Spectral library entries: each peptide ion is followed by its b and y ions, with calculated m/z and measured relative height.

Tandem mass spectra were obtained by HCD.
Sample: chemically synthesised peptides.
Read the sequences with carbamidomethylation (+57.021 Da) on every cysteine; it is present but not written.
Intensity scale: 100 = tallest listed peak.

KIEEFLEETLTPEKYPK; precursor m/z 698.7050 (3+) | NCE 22
147.113 , 18 y1
242.186 , 15 b2
244.166 , 35 y2
268.166 , 11 y4^2+
371.229 , 10 b3
381.213 , 35 y6^2+
407.229 , 11 y3
431.737 , 40 y7^2+
488.279 , 15 y8^2+
500.271 , 8 b4
509.758 , 7 b8^2+
535.324 , 13 y4
538.803 , 19 y9^2+
560.282 , 24 b9^2+
603.324 , 20 y10^2+
616.824 , 11 b10^2+
647.340 , 9 b5
667.348 , 44 b11^2+
667.846 , 35 y11^2+
760.424 , 18 b6
761.419 , 100 y6
797.922 , 19 y13^2+
862.467 , 78 y7
889.467 , 19 b7
925.975 , 32 b15^2+
926.964 , 72 y15^2+
974.501 , 11 b16^2+
975.551 , 15 y8
983.506 , 90 y16^2+
1018.509 , 19 b8
1119.557 , 21 b9
1232.641 , 9 b10
1333.689 , 11 b11
1334.684 , 9 y11

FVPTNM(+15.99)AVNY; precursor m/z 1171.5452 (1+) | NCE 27
613.265 , 13 y5
706.323 , 6 b6
727.308 , 12 y6
777.360 , 13 b7
876.428 , 10 b8
925.408 , 100 y8

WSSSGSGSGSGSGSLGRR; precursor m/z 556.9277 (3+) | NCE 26
175.119 , 1 y1
274.119 , 13 b2
361.151 , 1 b3
395.220 , 1 y8^2+
438.736 , 1 y9^2+
448.183 , 1 b4
467.247 , 4 y10^2+
505.204 , 1 b5
510.763 , 5 y11^2+
539.273 , 22 y12^2+
582.789 , 14 y13^2+
611.300 , 24 y14^2+
654.816 , 31 y15^2+
698.332 , 100 y16^2+
741.848 , 62 y17^2+
747.832 , 1 b17^2+

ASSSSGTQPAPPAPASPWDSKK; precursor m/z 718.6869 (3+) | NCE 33
147.113 , 4 y1
159.076 , 10 b2
246.108 , 2 b3
275.208 , 2 y2
333.140 , 2 b4
362.240 , 9 y3
380.703 , 3 y6^2+
420.173 , 2 b5
424.219 , 3 y7^2+
477.194 , 1 b6
477.267 , 2 y4
508.264 , 18 y9^2+
543.783 , 2 y10^2+
578.242 , 2 b7
592.309 , 6 y11^2+
640.835 , 100 y12^2+
663.346 , 1 y5
676.354 , 2 y13^2+
706.300 , 9 b8
724.880 , 5 y14^2+
760.399 , 13 y6
803.353 , 2 b9
847.431 , 9 y7
867.944 , 1 y17^2+
874.390 , 6 b10
911.460 , 1 y18^2+
918.468 , 4 y8
954.976 , 1 y19^2+
971.443 , 1 b11
998.492 , 2 y20^2+
1015.521 , 25 y9
1042.008 , 1 y21^2+
1086.558 , 4 y10
1139.533 , 1 b13
1183.611 , 13 y11
1280.663 , 21 y12
1351.700 , 1 y13
1448.753 , 3 y14

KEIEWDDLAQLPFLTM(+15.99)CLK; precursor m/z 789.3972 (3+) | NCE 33
147.113 , 6 y1
258.145 , 2 b2
260.197 , 1 y2
371.229 , 7 b3
391.201 , 1 y6^2+
420.228 , 10 y3
458.706 , 4 b7^2+
500.271 , 8 b4
513.262 , 56 y8^2+
515.248 , 6 b8^2+
550.767 , 6 b9^2+
567.263 , 8 y4
569.804 , 5 y9^2+
614.796 , 2 b10^2+
668.311 , 23 y5
671.338 , 5 b11^2+
686.351 , 6 b5
781.395 , 27 y6
783.407 , 4 y13^2+
801.378 , 6 b6
916.405 , 36 b7
928.463 , 18 y7
1025.516 , 100 y8
1029.489 , 33 b8
1100.526 , 28 b9
1138.600 , 6 y9
1228.584 , 36 b10
1341.668 , 10 b11

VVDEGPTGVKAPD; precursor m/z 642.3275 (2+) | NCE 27
199.144 , 37 b2
231.098 , 100 y2
302.135 , 17 y3
314.171 , 24 b3
392.714 , 8 y8^2+
421.224 , 5 y9^2+
430.230 , 28 y4
443.214 , 10 b4
485.746 , 1 y10^2+
500.235 , 9 b5
527.282 , 3 b11^2+
529.298 , 4 y5
543.259 , 7 y11^2+
575.809 , 2 b12^2+
586.320 , 10 y6
592.793 , 7 y12^2+
597.288 , 1 b6
687.367 , 3 y7
698.336 , 2 b7
755.357 , 6 b8
784.420 , 30 y8
841.441 , 35 y9
854.425 , 11 b9
970.484 , 12 y10
982.520 , 4 b10
1053.557 , 43 b11
1085.511 , 49 y11
1184.579 , 3 y12

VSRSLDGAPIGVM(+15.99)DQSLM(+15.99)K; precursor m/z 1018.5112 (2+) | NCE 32
147.113 , 5 y1
294.148 , 29 y2
407.232 , 6 y3
494.264 , 4 y4
543.325 , 4 b5
576.822 , 5 b12^2+
622.323 , 6 y5
658.352 , 100 b6
715.373 , 6 b7
786.410 , 64 b8
996.547 , 42 b10
1040.475 , 7 y9
1053.569 , 17 b11
1152.637 , 37 b12
1378.671 , 6 y13
1414.699 , 18 b14
1542.758 , 5 b15
1629.790 , 6 b16

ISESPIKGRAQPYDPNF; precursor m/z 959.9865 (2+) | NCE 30
166.086 , 1 y1
201.123 , 8 b2
280.129 , 13 y2
330.166 , 4 b3
377.182 , 100 y3
417.198 , 8 b4
492.209 , 14 y4
514.251 , 6 b5
584.328 , 6 b11^2+
627.335 , 3 b6
632.854 , 2 b12^2+
646.823 , 1 y11^2+
714.386 , 4 b13^2+
751.891 , 9 y13^2+
752.325 , 25 y6
755.430 , 3 b7
771.899 , 96 b14^2+
795.407 , 9 y14^2+
812.451 , 1 b8
820.426 , 2 b15^2+
859.928 , 4 y15^2+
877.447 , 9 b16^2+
903.444 , 6 y16^2+
968.552 , 4 b9
1039.589 , 4 b10
1107.522 , 2 y9
1164.543 , 16 y10
1167.648 , 30 b11
1292.638 , 9 y11
1405.722 , 2 y12
1427.764 , 5 b13
1502.775 , 9 y13
1542.791 , 34 b14
1589.807 , 1 y14